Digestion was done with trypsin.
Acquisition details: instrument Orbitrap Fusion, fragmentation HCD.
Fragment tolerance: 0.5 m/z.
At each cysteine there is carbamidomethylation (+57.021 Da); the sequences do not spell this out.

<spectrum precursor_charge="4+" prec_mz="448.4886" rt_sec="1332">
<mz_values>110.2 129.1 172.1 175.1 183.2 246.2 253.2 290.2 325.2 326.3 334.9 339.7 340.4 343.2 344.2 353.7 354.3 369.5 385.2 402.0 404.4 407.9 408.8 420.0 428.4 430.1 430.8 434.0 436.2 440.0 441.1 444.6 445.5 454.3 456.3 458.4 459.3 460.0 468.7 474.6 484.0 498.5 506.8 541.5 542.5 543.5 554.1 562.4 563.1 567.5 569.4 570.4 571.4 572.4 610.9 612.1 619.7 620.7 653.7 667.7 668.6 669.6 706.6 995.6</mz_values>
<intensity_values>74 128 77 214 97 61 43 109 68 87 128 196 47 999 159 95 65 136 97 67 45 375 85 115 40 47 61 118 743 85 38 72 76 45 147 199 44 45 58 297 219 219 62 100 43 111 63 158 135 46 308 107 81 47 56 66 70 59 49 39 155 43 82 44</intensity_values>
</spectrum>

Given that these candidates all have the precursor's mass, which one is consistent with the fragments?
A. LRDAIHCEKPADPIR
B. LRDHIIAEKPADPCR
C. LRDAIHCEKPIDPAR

Option: C; peptide: LRDAIHCEKPIDPAR. The counts of b and y ions that match are 19 for A, 6 for B and 24 for C.

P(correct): 0.99
Assignments:
| m/z | ion |
|---|---|
| 175.1 | y1+ |
| 246.2 | y2+ |
| 343.2 | y3+ |
| 172.1 | y3++ |
| 458.4 | y4+ |
| 334.9 | y6++ |
| 543.5 | y9++ |
| 612.1 | y10++ |
| 385.2 | b3+ |
| 456.3 | b4+ |
| 569.4 | b5+ |
| 706.6 | b6+ |
| 353.7 | b6++ |
| 434.0 | b7++ |
| 995.6 | b8+ |
| 498.5 | b8++ |
| 562.4 | b9++ |
| 610.9 | b10++ |
| 407.9 | b10+++ |
| 667.7 | b11++ |
| 484.0 | b12+++ |
| 325.2 | y3-H2O+ |
| 326.3 | y3-NH3+ |
| 253.2 | b2-NH3+ |
| 541.5 | a5+ |
| 668.6 | y6+ or y11++ |
| 110.2 | immonium H |
| 459.3 | y4+ M+1 |
| 570.4 | b5+ M+1 |